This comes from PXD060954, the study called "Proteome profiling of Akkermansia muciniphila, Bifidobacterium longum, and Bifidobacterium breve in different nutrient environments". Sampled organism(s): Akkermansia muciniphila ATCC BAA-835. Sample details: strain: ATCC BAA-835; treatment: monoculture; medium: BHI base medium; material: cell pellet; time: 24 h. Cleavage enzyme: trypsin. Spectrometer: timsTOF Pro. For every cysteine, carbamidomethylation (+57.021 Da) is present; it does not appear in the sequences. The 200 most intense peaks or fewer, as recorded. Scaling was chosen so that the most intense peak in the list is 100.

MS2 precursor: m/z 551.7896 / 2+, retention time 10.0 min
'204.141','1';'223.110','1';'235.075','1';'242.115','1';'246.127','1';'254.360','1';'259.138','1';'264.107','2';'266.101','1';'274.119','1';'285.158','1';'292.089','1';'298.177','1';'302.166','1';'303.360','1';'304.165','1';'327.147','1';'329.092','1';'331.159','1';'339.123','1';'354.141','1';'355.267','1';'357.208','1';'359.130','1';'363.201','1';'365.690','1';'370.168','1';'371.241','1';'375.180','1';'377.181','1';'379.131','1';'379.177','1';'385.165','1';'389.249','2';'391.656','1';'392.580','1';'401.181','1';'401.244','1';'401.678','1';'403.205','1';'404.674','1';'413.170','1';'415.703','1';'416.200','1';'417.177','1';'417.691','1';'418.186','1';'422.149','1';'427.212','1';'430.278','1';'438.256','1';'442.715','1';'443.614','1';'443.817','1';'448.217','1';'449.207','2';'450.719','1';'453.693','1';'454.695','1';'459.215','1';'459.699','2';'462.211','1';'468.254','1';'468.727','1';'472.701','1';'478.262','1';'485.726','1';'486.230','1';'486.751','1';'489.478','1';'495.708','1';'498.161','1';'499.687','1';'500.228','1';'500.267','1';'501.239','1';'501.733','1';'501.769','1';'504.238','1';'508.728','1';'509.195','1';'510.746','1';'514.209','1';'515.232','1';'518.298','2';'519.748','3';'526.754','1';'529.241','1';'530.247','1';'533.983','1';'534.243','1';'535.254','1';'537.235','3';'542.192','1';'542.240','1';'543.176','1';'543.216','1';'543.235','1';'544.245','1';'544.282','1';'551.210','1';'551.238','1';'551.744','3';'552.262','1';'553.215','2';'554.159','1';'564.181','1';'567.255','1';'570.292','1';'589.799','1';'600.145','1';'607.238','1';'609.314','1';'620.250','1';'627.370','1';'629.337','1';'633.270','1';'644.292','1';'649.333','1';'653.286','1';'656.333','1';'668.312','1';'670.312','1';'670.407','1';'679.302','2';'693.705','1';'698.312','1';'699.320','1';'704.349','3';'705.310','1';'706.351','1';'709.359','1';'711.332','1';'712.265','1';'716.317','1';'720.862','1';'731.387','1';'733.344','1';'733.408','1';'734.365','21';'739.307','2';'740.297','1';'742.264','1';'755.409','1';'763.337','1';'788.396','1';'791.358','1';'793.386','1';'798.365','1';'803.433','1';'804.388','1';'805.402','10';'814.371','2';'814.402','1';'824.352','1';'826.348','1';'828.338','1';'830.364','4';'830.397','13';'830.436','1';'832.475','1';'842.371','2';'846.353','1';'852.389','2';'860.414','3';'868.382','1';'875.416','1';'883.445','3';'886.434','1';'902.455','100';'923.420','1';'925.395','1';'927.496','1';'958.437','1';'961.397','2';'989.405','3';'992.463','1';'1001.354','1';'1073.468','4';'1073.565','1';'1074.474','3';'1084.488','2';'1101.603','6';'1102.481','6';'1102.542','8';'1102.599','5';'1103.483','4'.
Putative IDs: {"TVPASEEITR": "99%"}
PTMs: none
Calculated mass: 1101.5666 Da
Share of listed intensity explained: 38%
Backbone bonds with an ion: 4 of 9
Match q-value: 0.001
Protein: DNA polymerase III subunit gamma/tau (dnaX, B2URG8)
Residues the ladder does not order: T1-V2, S5-E7, I8-R10
Peak labels: y2-NH3 = 259.14 | b3 = 298.18 | y3-H2O = 371.24 | y3 = 389.25 | y7^2 = 403.21 | internal-PASEE = 514.21 | y6 = 734.37 | y7 = 805.40 | y8 = 902.46